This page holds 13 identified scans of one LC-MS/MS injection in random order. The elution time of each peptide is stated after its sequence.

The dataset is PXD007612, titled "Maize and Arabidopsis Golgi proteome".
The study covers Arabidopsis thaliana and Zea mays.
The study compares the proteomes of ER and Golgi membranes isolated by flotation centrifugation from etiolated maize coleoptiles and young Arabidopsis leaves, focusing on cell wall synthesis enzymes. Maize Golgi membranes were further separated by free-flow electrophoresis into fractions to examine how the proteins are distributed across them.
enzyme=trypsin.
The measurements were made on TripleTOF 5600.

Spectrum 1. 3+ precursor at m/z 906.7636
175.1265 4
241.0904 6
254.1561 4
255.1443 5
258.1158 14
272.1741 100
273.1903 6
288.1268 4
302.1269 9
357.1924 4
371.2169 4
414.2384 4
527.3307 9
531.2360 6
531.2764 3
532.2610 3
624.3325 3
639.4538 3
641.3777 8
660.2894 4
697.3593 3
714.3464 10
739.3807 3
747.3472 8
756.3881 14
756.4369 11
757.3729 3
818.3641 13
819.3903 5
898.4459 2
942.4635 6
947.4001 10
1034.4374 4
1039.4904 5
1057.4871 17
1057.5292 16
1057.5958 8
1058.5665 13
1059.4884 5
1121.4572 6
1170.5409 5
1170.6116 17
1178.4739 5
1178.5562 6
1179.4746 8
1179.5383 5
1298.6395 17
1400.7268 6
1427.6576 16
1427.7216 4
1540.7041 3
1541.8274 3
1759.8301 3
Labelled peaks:
| m/z | ion |
|---|---|
| 272.1741 | y(2) |
| 531.2360 | y(5) |
| 660.2894 | y(6) |
| 747.3472 | y(7) |
| 818.3641 | y(8) |
| 947.4001 | y(9) |
| 1034.4374 | y(10) |
| 1121.4572 | y(11) |
| 1178.4739 | y(12) |
| 1039.4904 | y(19)^2 |
| 414.2384 | b(4) |
| 527.3307 | b(5) |
| 641.3777 | b(6) |
| 756.3881 | b(7) |
| 942.4635 | b(8) |
| 1057.4871 | b(9) |
| 1170.6116 | b(10) |
| 1298.6395 | b(11) |
| 1427.7216 | b(12) |
| 714.3464 | b(12)^2 |
| 254.1561 | y(2)-18 |
| 255.1443 | y(2)-17 |
| 1759.8301 | y(17)-17 |
| 624.3325 | b(6)-17 |
| 739.3807 | b(7)-17 |
Best hit: RGSLLNDWDIQEIGSSEASEGSDPR
Estimated confidence: 99%
Elution time: 43.7 minutes

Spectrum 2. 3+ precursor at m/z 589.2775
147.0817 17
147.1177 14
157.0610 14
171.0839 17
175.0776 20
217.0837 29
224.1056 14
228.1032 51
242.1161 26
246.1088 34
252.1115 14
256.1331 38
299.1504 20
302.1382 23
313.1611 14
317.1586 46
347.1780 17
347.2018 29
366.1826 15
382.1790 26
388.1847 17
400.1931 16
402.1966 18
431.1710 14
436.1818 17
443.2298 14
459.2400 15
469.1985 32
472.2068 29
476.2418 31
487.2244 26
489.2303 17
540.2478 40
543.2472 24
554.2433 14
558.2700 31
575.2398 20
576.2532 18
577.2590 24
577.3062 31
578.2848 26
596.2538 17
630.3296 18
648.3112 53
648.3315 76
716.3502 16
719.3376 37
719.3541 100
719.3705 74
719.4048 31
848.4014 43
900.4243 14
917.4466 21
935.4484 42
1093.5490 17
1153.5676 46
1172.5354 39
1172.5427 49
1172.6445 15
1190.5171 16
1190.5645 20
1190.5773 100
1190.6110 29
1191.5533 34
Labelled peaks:
| m/z | ion |
|---|---|
| 147.1177 | y(1) |
| 347.2018 | y(3) |
| 476.2418 | y(4) |
| 577.3062 | y(5) |
| 648.3112 | y(6) |
| 719.3541 | y(7) |
| 848.4014 | y(8) |
| 935.4484 | y(9) |
| 1093.5490 | y(11) |
| 1190.5645 | y(12) |
| 175.0776 | b(2) |
| 246.1088 | b(3) |
| 317.1586 | b(4) |
| 576.2532 | b(7) |
| 630.3296 | y(6)-18 |
| 917.4466 | y(9)-18 |
| 1172.5427 | y(12)-18 |
| 716.3502 | y(15)-18^2 |
| 157.0610 | b(2)-18 |
| 228.1032 | b(3)-18 |
| 487.2244 | b(6)-18 |
| 558.2700 | b(7)-18 |
| 900.4243 | b(11)-18 |
| 147.0817 | a(2) |
| 256.1331 | internal PGT |
| 302.1382 | internal ATE |
| 472.2068 | internal PGTSE |
| 543.2472 | internal PGTSEA |
Best hit: SSAASTAPGTSEAATEAEK
Estimated confidence: 99%
Elution time: 18.4 minutes

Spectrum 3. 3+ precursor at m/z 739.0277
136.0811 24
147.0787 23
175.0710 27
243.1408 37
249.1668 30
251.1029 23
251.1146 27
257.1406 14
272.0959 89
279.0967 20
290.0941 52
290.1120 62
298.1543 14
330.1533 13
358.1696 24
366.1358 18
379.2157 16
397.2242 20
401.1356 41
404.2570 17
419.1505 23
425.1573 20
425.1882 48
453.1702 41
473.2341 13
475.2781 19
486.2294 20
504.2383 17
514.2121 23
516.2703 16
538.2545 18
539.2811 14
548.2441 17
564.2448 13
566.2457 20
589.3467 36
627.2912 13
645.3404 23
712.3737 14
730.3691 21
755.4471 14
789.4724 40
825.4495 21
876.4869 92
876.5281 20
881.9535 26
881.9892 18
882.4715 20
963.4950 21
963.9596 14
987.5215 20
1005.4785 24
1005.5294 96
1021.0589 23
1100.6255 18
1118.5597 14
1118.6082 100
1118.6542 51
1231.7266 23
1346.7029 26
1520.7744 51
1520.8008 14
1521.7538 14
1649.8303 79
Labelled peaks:
| m/z | ion |
|---|---|
| 404.2570 | y(3) |
| 475.2781 | y(4) |
| 589.3467 | y(5) |
| 789.4724 | y(7) |
| 876.4869 | y(8) |
| 1005.5294 | y(9) |
| 1118.6082 | y(10) |
| 1231.7266 | y(11) |
| 1346.7029 | y(12) |
| 1520.7744 | y(14) |
| 1649.8303 | y(15) |
| 881.9535 | y(16)^2 |
| 963.4950 | y(17)^2 |
| 175.0710 | b(2) |
| 290.0941 | b(3) |
| 453.1702 | b(4) |
| 566.2457 | b(5) |
| 987.5215 | y(9)-18 |
| 1100.6255 | y(10)-18 |
| 272.0959 | b(3)-18 |
| 548.2441 | b(5)-18 |
| 147.0787 | a(2) |
| 538.2545 | a(5) |
| 251.1029 | internal DY-28 |
| 279.0967 | internal DY |
| 366.1358 | internal SDY |
| 1521.7538 | y(14) M+1 |
Best hit: SSDYLESSDILESSLNAKEK
Estimated confidence: 99%
Elution time: 39.7 minutes

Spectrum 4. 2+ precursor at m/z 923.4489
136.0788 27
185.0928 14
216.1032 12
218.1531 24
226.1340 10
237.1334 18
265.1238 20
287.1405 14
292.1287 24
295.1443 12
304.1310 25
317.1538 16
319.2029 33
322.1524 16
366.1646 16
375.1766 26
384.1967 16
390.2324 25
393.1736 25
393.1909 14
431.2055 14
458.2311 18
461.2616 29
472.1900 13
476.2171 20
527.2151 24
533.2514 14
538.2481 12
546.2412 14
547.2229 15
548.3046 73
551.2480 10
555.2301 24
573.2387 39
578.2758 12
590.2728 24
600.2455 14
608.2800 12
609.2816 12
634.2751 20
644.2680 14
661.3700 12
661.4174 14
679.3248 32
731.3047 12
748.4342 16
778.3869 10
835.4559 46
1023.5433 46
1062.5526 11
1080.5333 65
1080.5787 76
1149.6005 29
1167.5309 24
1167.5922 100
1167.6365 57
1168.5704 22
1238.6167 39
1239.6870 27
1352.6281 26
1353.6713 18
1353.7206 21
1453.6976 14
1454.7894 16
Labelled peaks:
| m/z | ion |
|---|---|
| 218.1531 | y(2) |
| 319.2029 | y(3) |
| 390.2324 | y(4) |
| 461.2616 | y(5) |
| 548.3046 | y(6) |
| 661.3700 | y(7) |
| 748.4342 | y(8) |
| 835.4559 | y(9) |
| 1023.5433 | y(11) |
| 1080.5333 | y(12) |
| 1167.5922 | y(13) |
| 1238.6167 | y(14) |
| 1352.6281 | y(15) |
| 1453.6976 | y(16) |
| 292.1287 | b(3) |
| 393.1736 | b(4) |
| 608.2800 | b(6) |
| 679.3248 | b(7) |
| 1062.5526 | y(12)-18 |
| 1149.6005 | y(13)-18 |
| 375.1766 | b(4)-18 |
| 476.2171 | b(5)-18 |
| 590.2728 | b(6)-18 |
| 1167.5309 | b(13)-18 |
| 366.1646 | internal YTT |
Best hit: AGYTTNASGTSSSISAATAK
Estimated confidence: 99%
Elution time: 23.1 minutes

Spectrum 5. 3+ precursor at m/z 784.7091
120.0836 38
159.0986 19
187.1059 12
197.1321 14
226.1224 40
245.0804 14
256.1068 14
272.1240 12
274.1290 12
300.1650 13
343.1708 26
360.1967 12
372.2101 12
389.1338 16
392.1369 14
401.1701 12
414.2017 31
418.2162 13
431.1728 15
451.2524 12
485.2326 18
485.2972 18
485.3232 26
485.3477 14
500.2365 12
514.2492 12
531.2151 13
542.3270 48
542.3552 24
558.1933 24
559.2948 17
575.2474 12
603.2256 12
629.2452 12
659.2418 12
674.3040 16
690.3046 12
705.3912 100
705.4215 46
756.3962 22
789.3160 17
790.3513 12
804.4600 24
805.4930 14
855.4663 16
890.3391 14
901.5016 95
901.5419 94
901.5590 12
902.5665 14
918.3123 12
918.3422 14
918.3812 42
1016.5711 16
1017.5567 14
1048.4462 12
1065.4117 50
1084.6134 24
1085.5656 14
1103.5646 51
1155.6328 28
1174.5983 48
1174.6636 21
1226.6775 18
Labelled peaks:
| m/z | ion |
|---|---|
| 485.2972 | y(4) |
| 542.3270 | y(5) |
| 705.3912 | y(6) |
| 804.4600 | y(7) |
| 901.5016 | y(8) |
| 451.2524 | y(8)^2 |
| 1016.5711 | y(9) |
| 1103.5646 | y(10) |
| 1174.5983 | y(11) |
| 274.1290 | b(2) |
| 389.1338 | b(3) |
| 674.3040 | b(6) |
| 789.3160 | b(7) |
| 918.3422 | b(8) |
| 1065.4117 | b(9) |
| 1085.5656 | y(10)-18 |
| 256.1068 | b(2)-18 |
| 890.3391 | a(8) |
| 245.0804 | internal DE |
| 392.1369 | internal DEF |
| 401.1701 | internal DADV |
| 120.0836 | Imm-F |
Best hit: WSDADVDEFIASDPVYGPQLK
Estimated confidence: 99%
Elution time: 50.7 minutes

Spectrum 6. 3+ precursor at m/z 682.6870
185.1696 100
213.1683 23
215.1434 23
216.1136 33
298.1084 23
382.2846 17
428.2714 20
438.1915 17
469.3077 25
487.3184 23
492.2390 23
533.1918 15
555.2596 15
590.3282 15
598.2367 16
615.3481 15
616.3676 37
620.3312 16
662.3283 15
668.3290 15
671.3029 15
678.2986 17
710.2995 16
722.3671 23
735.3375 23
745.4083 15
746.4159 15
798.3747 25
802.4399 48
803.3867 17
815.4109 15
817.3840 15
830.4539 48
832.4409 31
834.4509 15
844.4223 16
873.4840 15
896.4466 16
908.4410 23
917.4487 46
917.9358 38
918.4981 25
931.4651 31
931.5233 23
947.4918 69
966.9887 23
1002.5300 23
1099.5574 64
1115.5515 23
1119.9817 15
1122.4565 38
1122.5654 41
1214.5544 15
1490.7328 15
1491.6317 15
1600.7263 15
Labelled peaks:
| m/z | ion |
|---|---|
| 487.3184 | y(5) |
| 616.3676 | y(6) |
| 745.4083 | y(7) |
| 802.4399 | y(8) |
| 931.4651 | y(9) |
| 1002.5300 | y(10) |
| 1099.5574 | y(11) |
| 1214.5544 | y(12) |
| 1490.7328 | y(14) |
| 917.4487 | y(17)^2 |
| 966.9887 | y(18)^2 |
| 832.4409 | b(7) |
| 947.4918 | b(8) |
| 1115.5515 | b(10) |
| 1600.7263 | y(15)-18 |
| 908.4410 | y(17)-18^2 |
| 815.4109 | b(7)-17 |
| 185.1696 | a(2) |
| 917.9358 | y(17)^2 M+1 |
Best hit: LVSQKFEDPAEGEEALVGK
Estimated confidence: 99%
Elution time: 35.0 minutes

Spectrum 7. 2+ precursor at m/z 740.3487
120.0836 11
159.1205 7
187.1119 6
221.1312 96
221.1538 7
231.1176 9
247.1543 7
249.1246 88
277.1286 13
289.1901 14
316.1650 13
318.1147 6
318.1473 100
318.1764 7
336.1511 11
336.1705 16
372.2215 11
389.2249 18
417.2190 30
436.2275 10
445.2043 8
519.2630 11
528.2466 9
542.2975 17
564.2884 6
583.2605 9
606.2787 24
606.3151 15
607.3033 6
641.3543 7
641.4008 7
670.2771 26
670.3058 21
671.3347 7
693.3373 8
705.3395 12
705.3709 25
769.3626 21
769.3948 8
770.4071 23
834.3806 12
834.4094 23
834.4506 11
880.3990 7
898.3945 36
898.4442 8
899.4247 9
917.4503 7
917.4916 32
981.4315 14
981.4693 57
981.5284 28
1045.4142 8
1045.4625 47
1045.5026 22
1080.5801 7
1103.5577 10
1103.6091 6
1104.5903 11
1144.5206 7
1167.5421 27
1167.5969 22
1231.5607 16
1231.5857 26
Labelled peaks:
| m/z | ion |
|---|---|
| 289.1901 | y(3) |
| 436.2275 | y(4) |
| 583.2605 | y(5) |
| 670.2771 | y(6) |
| 769.3626 | y(7) |
| 898.3945 | y(8) |
| 1045.4625 | y(9) |
| 1144.5206 | y(10) |
| 1231.5607 | y(11) |
| 249.1246 | b(2) |
| 336.1511 | b(3) |
| 372.2215 | y(4)-64 |
| 519.2630 | y(5)-64 |
| 606.2787 | y(6)-64 |
| 880.3990 | y(8)-18 |
| 981.4693 | y(9)-64 |
| 607.3033 | y(11)-18^2 |
| 231.1176 | b(2)-18 |
| 318.1473 | b(3)-18 |
| 417.2190 | b(4)-18 |
| 564.2884 | b(5)-18 |
| 693.3373 | b(6)-18 |
| 221.1312 | a(2) |
| 120.0836 | Imm-F |
Best hit: TFSVFEVSM(ox)M(ox)AAK
Estimated confidence: 99%
Elution time: 40.0 minutes

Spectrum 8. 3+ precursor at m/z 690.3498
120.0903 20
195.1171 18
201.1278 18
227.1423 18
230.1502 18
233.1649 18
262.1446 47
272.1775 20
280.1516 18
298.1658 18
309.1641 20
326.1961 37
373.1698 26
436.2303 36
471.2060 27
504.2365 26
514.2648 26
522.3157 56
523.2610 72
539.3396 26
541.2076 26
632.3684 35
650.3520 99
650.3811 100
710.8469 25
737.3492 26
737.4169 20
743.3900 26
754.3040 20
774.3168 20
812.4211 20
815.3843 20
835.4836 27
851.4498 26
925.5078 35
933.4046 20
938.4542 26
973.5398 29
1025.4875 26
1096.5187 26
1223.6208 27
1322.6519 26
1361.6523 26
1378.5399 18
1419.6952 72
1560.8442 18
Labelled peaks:
| m/z | ion |
|---|---|
| 262.1446 | y(2) |
| 523.2610 | y(4) |
| 737.4169 | y(6) |
| 851.4498 | y(7) |
| 938.4542 | y(8) |
| 1025.4875 | y(9) |
| 1096.5187 | y(10) |
| 1322.6519 | y(12) |
| 1419.6952 | y(13) |
| 522.3157 | b(5) |
| 650.3520 | b(6) |
| 973.5398 | b(9) |
| 504.2365 | y(9)-18^2 |
| 632.3684 | b(6)-18 |
| 514.2648 | b(10)-17^2 |
| 195.1171 | internal PP |
Best hit: TLHGLQPPEASSNTLFNDK
Estimated confidence: 99%
Elution time: 35.5 minutes

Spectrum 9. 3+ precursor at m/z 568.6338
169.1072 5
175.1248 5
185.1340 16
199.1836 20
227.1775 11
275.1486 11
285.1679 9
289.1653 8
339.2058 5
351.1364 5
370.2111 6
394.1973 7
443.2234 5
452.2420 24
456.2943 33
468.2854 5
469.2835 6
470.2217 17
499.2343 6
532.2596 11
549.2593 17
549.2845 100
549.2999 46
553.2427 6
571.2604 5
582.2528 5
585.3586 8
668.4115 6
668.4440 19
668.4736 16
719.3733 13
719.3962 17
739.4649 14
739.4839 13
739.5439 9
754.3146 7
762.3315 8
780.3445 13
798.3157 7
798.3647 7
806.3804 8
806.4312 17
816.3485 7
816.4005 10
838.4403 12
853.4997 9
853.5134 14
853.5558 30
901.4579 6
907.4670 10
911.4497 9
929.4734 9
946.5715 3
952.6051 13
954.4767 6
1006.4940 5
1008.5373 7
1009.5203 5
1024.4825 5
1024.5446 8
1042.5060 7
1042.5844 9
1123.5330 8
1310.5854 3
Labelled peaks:
| m/z | ion |
|---|---|
| 175.1248 | y(1) |
| 289.1653 | y(2) |
| 452.2420 | y(3) |
| 549.2845 | y(4) |
| 275.1486 | y(4)^2 |
| 719.3733 | y(6) |
| 806.4312 | y(7) |
| 907.4670 | y(8) |
| 1008.5373 | y(9) |
| 1123.5330 | y(10) |
| 227.1775 | b(2) |
| 1042.5060 | b(10) |
| 532.2596 | y(4)-17 |
| 1024.4825 | b(10)-18 |
| 199.1836 | a(2) |
| 571.2604 | internal PAWDT |
Best hit: LLPAWDTTSGIPYNR
Estimated confidence: 99%
Probable co-eluting peptide: ALVNAVIPAIR (2+, m/z 568.86): b(2) 185.1340, y(4) 456.2943, b(5) 469.2835, y(6) 668.4440, y(7) 739.4839, y(9) 952.6051
Elution time: 42.1 minutes

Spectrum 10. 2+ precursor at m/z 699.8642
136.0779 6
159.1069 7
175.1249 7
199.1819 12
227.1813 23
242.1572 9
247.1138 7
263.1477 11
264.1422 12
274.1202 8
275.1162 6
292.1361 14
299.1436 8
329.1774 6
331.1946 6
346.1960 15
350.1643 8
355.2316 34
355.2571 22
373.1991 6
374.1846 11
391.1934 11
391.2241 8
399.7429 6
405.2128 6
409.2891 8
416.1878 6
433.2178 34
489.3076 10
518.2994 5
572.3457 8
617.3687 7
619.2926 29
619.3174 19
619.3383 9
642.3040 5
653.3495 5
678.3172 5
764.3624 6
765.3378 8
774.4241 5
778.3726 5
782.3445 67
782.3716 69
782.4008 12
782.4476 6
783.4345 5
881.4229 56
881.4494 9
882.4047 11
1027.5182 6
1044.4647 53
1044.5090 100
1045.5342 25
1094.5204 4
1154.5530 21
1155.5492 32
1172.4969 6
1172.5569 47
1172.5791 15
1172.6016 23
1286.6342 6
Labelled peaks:
| m/z | ion |
|---|---|
| 175.1249 | y(1) |
| 346.1960 | y(3) |
| 433.2178 | y(4) |
| 619.2926 | y(5) |
| 782.3445 | y(6) |
| 881.4229 | y(7) |
| 1044.5090 | y(8) |
| 1172.5569 | y(9) |
| 227.1813 | b(2) |
| 355.2316 | b(3) |
| 518.2994 | b(4) |
| 617.3687 | b(5) |
| 416.1878 | y(4)-17 |
| 764.3624 | y(6)-18 |
| 765.3378 | y(6)-17 |
| 1154.5530 | y(9)-18 |
| 1155.5492 | y(9)-17 |
| 199.1819 | a(2) |
| 274.1202 | internal WS |
| 292.1361 | internal QY |
| 391.1934 | internal QYV |
| 405.2128 | internal LQY |
| 136.0779 | Imm-Y |
Best hit: LLQYVYWSNGR
Estimated confidence: 99%
Elution time: 40.2 minutes

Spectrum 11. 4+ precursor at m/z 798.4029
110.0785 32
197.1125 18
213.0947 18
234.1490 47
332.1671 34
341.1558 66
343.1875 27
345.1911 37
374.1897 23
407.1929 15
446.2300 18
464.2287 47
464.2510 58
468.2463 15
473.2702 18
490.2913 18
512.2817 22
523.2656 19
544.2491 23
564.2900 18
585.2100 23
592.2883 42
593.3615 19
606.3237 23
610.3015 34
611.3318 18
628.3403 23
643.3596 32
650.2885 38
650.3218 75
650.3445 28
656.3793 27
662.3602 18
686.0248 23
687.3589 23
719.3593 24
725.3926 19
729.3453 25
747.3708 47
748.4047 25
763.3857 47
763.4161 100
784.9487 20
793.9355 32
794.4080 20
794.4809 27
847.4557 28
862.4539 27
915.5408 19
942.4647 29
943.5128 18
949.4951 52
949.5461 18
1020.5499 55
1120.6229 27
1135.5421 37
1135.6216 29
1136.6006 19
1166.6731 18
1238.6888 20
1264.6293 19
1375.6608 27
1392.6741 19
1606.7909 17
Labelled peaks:
| m/z | ion |
|---|---|
| 234.1490 | y(2) |
| 464.2287 | y(4) |
| 650.3218 | y(5) |
| 763.3857 | y(6) |
| 862.4539 | y(7) |
| 949.4951 | y(8) |
| 1020.5499 | y(9) |
| 1135.5421 | y(10) |
| 1264.6293 | y(11) |
| 1392.6741 | y(12) |
| 523.2656 | b(5) |
| 610.3015 | b(6) |
| 747.3708 | b(7) |
| 374.1897 | b(7)^2 |
| 943.5128 | b(9) |
| 628.3403 | b(12)^2 |
| 793.9355 | b(15)^2 |
| 686.0248 | b(19)^3 |
| 345.1911 | y(3)-18 |
| 446.2300 | y(4)-18 |
| 1375.6608 | y(12)-17 |
| 592.2883 | b(6)-18 |
| 729.3453 | b(7)-18 |
| 1166.6731 | b(11)-18 |
| 1238.6888 | b(12)-17 |
| 784.9487 | b(15)-18^2 |
| 197.1125 | a(2) |
| 719.3593 | a(7) |
| 332.1671 | internal PFS |
| 544.2491 | internal PFSPD |
Best hit: HSLGQSHPVKLAPFSPDQEDASVLWTESK
Estimated confidence: 99%
Elution time: 39.7 minutes

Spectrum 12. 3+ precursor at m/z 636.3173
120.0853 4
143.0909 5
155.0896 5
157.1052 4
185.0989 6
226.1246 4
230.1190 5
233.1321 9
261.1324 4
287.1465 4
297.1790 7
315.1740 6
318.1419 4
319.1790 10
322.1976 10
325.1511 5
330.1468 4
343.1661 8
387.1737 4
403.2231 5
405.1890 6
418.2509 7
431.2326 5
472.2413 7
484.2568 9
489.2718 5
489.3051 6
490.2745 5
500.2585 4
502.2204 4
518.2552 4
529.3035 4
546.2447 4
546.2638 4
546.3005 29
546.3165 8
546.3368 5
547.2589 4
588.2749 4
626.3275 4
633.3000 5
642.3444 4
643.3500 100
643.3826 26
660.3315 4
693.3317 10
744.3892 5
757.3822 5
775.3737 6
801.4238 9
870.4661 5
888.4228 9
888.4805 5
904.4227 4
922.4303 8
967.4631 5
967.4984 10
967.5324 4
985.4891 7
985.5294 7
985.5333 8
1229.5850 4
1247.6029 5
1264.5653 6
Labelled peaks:
| m/z | ion |
|---|---|
| 319.1790 | y(3) |
| 418.2509 | y(4) |
| 489.2718 | y(5) |
| 546.3005 | y(6) |
| 643.3500 | y(7) |
| 744.3892 | y(8) |
| 801.4238 | y(9) |
| 888.4805 | y(10) |
| 985.4891 | y(11) |
| 1247.6029 | y(13) |
| 230.1190 | b(3) |
| 547.2589 | b(6) |
| 660.3315 | b(7) |
| 775.3737 | b(8) |
| 922.4303 | b(9) |
| 1264.5653 | b(13) |
| 157.1052 | y(1)-18 |
| 472.2413 | y(5)-17 |
| 626.3275 | y(7)-17 |
| 870.4661 | y(10)-18 |
| 967.4984 | y(11)-18 |
| 484.2568 | y(11)-18^2 |
| 1229.5850 | y(13)-18 |
| 642.3444 | b(7)-18 |
| 904.4227 | b(9)-18 |
| 318.1419 | internal PYG |
| 343.1661 | internal PSGT |
| 431.2326 | internal PYGI |
| 546.2638 | internal PYGID |
| 693.3317 | internal PYGIDF |
Best hit: AASPYGIDFPSGTPGAVSGR
Estimated confidence: 99%
Elution time: 39.8 minutes

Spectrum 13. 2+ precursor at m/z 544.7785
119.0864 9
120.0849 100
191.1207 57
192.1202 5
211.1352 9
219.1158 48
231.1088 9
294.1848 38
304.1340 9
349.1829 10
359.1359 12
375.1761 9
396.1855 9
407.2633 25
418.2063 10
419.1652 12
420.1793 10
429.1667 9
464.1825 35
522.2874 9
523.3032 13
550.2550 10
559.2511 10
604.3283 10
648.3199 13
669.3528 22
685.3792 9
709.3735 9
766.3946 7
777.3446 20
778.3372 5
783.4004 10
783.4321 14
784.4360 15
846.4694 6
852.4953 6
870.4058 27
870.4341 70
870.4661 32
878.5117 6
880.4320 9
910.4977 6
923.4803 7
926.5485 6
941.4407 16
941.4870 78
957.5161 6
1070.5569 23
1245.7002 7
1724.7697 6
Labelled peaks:
| m/z | ion |
|---|---|
| 294.1848 | y(2) |
| 407.2633 | y(3) |
| 522.2874 | y(4) |
| 669.3528 | y(5) |
| 783.4004 | y(6) |
| 870.4341 | y(7) |
| 941.4870 | y(8) |
| 219.1158 | b(2) |
| 420.1793 | b(4) |
| 766.3946 | y(6)-17 |
| 923.4803 | y(8)-18 |
| 777.3446 | b(7)-18 |
| 778.3372 | b(7)-17 |
| 120.0849 | a(1) |
| 191.1207 | a(2) |
| 464.1825 | internal SNFD |
| 192.1202 | a(2) M+1 |
Best hit: FASNFDLFK
Estimated confidence: 99%
Elution time: 43.9 minutes